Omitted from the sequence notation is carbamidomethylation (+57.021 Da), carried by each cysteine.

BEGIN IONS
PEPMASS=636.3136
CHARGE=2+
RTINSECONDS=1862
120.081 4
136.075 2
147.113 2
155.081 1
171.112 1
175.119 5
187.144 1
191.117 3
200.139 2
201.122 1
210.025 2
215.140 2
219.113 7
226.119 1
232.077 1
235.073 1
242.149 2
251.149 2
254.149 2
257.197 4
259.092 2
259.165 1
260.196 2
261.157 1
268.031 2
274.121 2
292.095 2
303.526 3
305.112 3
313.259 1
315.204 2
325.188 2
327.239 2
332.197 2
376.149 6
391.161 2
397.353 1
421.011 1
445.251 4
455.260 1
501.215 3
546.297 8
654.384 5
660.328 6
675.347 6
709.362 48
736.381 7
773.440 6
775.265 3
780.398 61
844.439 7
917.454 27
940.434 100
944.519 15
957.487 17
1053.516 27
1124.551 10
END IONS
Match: FALCAYTAQAR
Estimated confidence: very high, 99%
Formula: C56H86N16O16S
Share of listed intensity explained: 63%
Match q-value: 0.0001
Species: Chlamydomonas reinhardtii
Observed mass: 1270.613 Da
Annotated peaks: 940.434 y8, 780.398 y7, 709.362 y6, 1053.516 y9, 1124.551 y10, 546.297 y5, 219.113 b2, 175.119 y1, 120.081 immonium F, 445.251 y4, 191.117 a2, 332.197 b3, 274.121 internal-LC, 136.075 immonium Y, 232.077 internal-CA

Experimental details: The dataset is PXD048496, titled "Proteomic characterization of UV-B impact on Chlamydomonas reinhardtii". The sample was obtained from Chlamydomonas reinhardtii. Cleavage enzyme: trypsin. MS instrument: Q Exactive HF.